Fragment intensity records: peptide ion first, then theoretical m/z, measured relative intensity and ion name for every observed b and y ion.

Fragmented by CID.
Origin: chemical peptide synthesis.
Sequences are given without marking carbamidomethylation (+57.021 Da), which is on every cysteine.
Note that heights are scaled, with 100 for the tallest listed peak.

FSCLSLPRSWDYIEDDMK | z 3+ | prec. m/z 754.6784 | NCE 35
235.108 3 b2
254.607 1 y4^2+
278.153 5 y2
319.129 2 y5^2+
375.671 3 y6^2+
393.180 4 y3
395.138 9 b3
457.202 2 y7^2+
481.250 2 b8^2+
508.207 10 y4
508.222 10 b4
524.766 8 b9^2+
595.254 16 b5
637.250 12 y5
651.271 7 y10^2+
708.339 13 b6
729.322 12 y11^2+
750.334 1 y6
777.848 54 y12^2+
805.391 3 b7
813.393 4 b13^2+
834.390 22 y13^2+
877.906 100 y14^2+
877.914 100 b14^2+
913.397 7 y7
934.448 42 y15^2+
935.427 37 b15^2+
961.492 5 b8
992.941 16 b16^2+
1014.464 39 y16^2+
1028.424 2 y8
1048.524 5 b9
1057.980 8 y17^2+
1058.461 14 b17^2+
1234.604 1 b10
1301.535 1 y10
1349.631 1 b11
1512.694 1 b12

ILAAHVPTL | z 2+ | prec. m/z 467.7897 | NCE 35
132.102 1 y1
227.175 37 b2
233.150 4 y2
253.658 1 b5^2+
298.213 5 b3
303.192 1 b6^2+
319.187 1 y6^2+
330.202 19 y3
351.719 2 b7^2+
354.706 2 y7^2+
369.250 2 b4
402.242 30 b8^2+
411.248 8 y8^2+
429.271 5 y4
506.309 5 b5
566.330 3 y5
605.377 23 b6
637.367 8 y6
702.430 5 b7
708.404 100 y7
803.477 24 b8
821.488 9 y8

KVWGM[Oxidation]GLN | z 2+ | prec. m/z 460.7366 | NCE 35
133.061 10 y1
228.171 15 b2
246.145 2 y2
303.166 11 y3
309.657 1 b5^2+
338.168 1 b6^2+
394.710 17 b7^2+
414.250 43 b3
450.202 5 y4
471.271 3 b4
507.223 37 y5
618.307 27 b5
675.328 6 b6
693.302 32 y6
788.412 100 b7
792.371 6 y7

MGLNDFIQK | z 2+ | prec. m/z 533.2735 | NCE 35
189.069 16 b2
268.166 3 y4^2+
275.171 13 y2
302.153 25 b3
382.701 1 y6^2+
388.255 18 y3
416.196 12 b4
439.243 24 y7^2+
531.223 1 b5
535.324 1 y4
650.351 42 y5
678.292 7 b6
764.394 100 y6
791.376 12 b7
877.478 31 y7
919.434 21 b8
934.499 87 y8

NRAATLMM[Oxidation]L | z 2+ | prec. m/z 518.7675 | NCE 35
207.116 1 b4^2+
271.151 5 b2
279.137 33 y2
314.182 1 b6^2+
342.188 3 b3
379.703 6 b7^2+
410.178 26 y3
413.226 22 b4
453.220 100 b8^2+
461.746 8 y8^2+
514.273 1 b5
523.262 1 y4
624.310 16 y5
627.357 27 b6
695.347 2 y6
758.398 47 b7
766.384 6 y7
905.433 9 b8
922.485 1 y8

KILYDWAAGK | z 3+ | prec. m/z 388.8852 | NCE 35
138.089 2 y3^2+
147.113 8 y1
173.608 10 y4^2+
178.139 1 b3^2+
204.134 12 y2
242.186 17 b2
259.670 4 b4^2+
266.648 26 y5^2+
275.171 89 y3
317.184 18 b5^2+
324.161 12 y6^2+
346.208 100 y4
355.270 29 b3
405.693 9 y7^2+
410.224 76 b6^2+
445.742 69 b7^2+
462.235 8 y8^2+
481.261 14 b8^2+
509.771 9 b9^2+
518.334 47 b4
518.777 47 y9^2+
532.288 24 y5
633.361 27 b5
647.315 4 y6
810.378 1 y7
819.440 10 b6
890.477 1 b7